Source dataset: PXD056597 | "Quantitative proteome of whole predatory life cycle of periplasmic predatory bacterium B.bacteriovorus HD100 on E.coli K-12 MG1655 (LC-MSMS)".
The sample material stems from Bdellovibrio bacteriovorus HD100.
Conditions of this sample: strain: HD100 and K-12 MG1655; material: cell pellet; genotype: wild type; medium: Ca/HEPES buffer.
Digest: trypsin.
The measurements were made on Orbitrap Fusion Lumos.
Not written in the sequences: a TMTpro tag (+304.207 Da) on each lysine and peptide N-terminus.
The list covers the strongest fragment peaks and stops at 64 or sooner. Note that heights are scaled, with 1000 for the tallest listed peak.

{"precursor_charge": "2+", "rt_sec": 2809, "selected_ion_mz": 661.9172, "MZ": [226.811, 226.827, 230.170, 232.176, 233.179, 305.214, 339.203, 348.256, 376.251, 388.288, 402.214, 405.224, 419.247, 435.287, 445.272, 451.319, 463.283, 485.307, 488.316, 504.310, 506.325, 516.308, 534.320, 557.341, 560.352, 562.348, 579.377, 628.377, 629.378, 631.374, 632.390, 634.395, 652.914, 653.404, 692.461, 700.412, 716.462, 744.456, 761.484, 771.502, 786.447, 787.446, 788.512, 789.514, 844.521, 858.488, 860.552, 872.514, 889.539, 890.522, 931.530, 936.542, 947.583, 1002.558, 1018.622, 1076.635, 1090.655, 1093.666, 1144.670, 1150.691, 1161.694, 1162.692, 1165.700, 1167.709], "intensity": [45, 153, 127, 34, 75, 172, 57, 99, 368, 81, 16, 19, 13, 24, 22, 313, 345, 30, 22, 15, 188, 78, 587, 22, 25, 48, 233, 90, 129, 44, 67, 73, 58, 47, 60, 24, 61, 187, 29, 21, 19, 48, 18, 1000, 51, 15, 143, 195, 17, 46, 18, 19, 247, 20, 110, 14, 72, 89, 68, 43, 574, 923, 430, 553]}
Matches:
#1 ASAPLQK: 0.99
Theoretical neutral mass: 1321.8215 Da; Precursor mass error: -1.2 ppm; Matched intensity: 53%; Backbone bonds with an ion: 6 of 6; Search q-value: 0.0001; Taxon: Bdellovibrio bacteriovorus
Identified fragments:
* 789.51 = y4
* 534.32 = b3
* 376.25 = b1
* 463.28 = b2
* 451.32 = y1
* 947.58 = y6
* 579.38 = y2
* 872.51 = b6
* 506.33 = a3
* 744.46 = b5
* 305.21 = whole tag
* 860.55 = y5
* 348.26 = a1
* 516.31 = b3-H2O
* 716.46 = a5
* 692.46 = y3
* 652.91 = prec-H2O^2
* 339.20 = int. PLQ
* 844.52 = a6
* 562.35 = y2-NH3
* 653.40 = prec-NH3^2
* 631.37 = b4
* 435.29 = a2
* 445.27 = b2-H2O
* 771.50 = y4-H2O